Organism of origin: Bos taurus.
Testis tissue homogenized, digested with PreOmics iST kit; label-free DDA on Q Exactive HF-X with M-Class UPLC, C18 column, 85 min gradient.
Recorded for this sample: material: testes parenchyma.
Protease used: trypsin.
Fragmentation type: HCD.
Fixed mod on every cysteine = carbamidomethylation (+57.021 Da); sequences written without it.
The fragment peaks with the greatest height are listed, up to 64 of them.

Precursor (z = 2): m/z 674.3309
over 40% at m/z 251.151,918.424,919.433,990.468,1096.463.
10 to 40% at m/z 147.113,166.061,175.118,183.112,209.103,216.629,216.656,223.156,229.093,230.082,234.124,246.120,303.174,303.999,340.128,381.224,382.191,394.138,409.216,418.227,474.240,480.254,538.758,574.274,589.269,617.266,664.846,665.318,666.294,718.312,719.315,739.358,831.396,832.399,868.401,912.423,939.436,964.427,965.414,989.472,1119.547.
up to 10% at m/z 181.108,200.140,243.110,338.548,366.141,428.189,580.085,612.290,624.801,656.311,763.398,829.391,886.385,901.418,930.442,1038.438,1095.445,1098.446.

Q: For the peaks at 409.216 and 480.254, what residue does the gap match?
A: They sit 71.038 apart, and that matches alanine (A) (residue mass 71.037).

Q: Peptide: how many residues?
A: 13 residues.

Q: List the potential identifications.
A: VTAHAEGYTPSSK - near certain

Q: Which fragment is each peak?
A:
y1	147.113
b2-18	183.112
a4	381.224
b4	409.216
y4	418.227
b5	480.254
y10^2	538.758
y11^2	574.274
y12^2	624.801
parent-18^2	665.318
y7	739.358
b8	829.391
y8	868.401
b9-18	912.423
b9	930.442
y9	939.436

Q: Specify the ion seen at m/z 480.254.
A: Ion: b5. m/z: 480.254. Corresponds to the first 5 residues (VTAHA), charge 1+.

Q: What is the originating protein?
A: Adipocyte enhancer-binding protein 1 (AEBP1, F1N1C7), residues 977 to 989 (shared; other genes: 1).

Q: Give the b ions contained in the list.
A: b4, b5, b8 and b9.

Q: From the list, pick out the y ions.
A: y1, y4, y7, y8, y9, y10, y11 and y12.